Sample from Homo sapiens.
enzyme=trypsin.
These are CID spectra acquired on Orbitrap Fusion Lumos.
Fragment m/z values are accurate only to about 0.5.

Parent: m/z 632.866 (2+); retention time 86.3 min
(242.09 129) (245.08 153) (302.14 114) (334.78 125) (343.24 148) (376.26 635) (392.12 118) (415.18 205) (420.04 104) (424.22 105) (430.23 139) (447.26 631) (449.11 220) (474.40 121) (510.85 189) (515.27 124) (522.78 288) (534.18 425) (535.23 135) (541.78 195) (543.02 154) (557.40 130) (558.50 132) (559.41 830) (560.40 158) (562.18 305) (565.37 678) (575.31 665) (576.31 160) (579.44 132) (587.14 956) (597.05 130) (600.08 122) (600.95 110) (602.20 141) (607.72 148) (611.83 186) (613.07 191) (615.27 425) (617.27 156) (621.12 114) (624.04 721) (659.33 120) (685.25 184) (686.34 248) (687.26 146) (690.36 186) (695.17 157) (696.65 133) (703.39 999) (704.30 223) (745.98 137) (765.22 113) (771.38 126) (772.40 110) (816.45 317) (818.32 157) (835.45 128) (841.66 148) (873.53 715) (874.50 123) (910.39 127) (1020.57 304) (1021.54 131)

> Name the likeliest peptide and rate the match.
FPFGIQQAK(+229.16) - 99%

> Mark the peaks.
703.39 = y4 | 559.41 = y8 2+ | 624.04 = precursor-H2O 2+ | 873.53 = y6 | 575.31 = y3 | 376.26 = y1 | 447.26 = y2 | 816.45 = y5 | 562.18 = b5 | 1020.57 = y7 | 686.34 = y4-NH3 | 704.30 = y4 13C | 449.11 = b4 | 510.85 = y7 2+ | 690.36 = b6 | 576.31 = y3 13C | 818.32 = b7 | 245.08 = b2 | 687.26 = y4-NH3 13C | 430.23 = y2-NH3 | 1021.54 = y7 13C | 874.50 = y6 13C | 392.12 = b3